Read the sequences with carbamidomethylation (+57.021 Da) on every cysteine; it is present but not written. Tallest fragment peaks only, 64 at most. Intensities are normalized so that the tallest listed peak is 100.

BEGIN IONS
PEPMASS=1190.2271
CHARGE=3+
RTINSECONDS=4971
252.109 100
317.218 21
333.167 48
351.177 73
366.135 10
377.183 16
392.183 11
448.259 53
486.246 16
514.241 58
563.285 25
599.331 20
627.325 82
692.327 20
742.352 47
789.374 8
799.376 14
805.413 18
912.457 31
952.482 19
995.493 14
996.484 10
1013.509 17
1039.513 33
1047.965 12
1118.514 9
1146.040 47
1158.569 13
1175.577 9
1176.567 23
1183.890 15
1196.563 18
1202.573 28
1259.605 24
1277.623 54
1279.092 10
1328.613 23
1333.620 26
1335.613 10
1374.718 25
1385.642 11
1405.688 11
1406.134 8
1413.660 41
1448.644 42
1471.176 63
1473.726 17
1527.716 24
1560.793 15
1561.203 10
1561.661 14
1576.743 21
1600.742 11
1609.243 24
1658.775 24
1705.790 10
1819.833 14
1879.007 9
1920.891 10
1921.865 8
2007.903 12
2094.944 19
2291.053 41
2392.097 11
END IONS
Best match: HNVYIN[Deamidated]GITYTPVSSTNEKDMYSFLEDMGLK at M+1
Confidence: fairly high, 90%
Elemental formula: C158H239N37O53S2
Monoisotopic mass: 3566.6585 Da
Backbone bonds with an ion: 26 of 30
Taxon: Homo sapiens
Neutral mass: 3567.659 Da (M+1 peak)
Order not fixed by the main ion series: H1-N2, P12-V13, G29-K31
Annotated peaks: 252.109 [b2] | 317.218 [y3] | 333.167 [b3-H2O] | 351.177 [b3] | 377.183 [internal NVY] | 392.183 [internal YIN[Deamidated]] | 448.259 [y4] | 486.246 [a4] | 514.241 [b4] | 563.285 [y5] | 599.331 [a5] | 627.325 [b5] | 692.327 [y6] | 742.352 [b6] | 799.376 [b7] | 805.413 [y7] | 912.457 [b8] | 952.482 [y8] | 995.493 [b9-H2O] | 996.484 [b18²⁺] | 1013.509 [b9] | 1039.513 [y9] | 1047.965 [y18²⁺] | 1146.040 [y20²⁺] | 1158.569 [b10-H2O] | 1176.567 [b10] | 1183.890 [precursor-H2O³⁺] | 1196.563 [y21²⁺] | 1202.573 [y10] | 1259.605 [b11-H2O] | 1277.623 [b11] | 1328.613 [y23²⁺] | 1333.620 [y11] | 1413.660 [y25²⁺] | 1448.644 [y12] | 1471.176 [y26²⁺] | 1473.726 [b13] | 1527.716 [y27²⁺] | 1560.793 [b14] | 1576.743 [y13] | 1600.742 [y28-NH3²⁺] | 1609.243 [y28²⁺] | 1658.775 [y29²⁺] | 1705.790 [y14] | 1819.833 [y15] | 1920.891 [y16] | 2007.903 [y17] | 2094.944 [y18] | 2291.053 [y20] | 2392.097 [y21]

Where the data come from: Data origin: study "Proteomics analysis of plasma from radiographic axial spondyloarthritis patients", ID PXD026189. Source organism: Homo sapiens. Sample conditions: material: depleted plasma; treatment: adalimumab; clinical group: axial spondyloarthritis, responder. Proteins were cut into peptides with trypsin. Analysis was carried out on Q Exactive HF.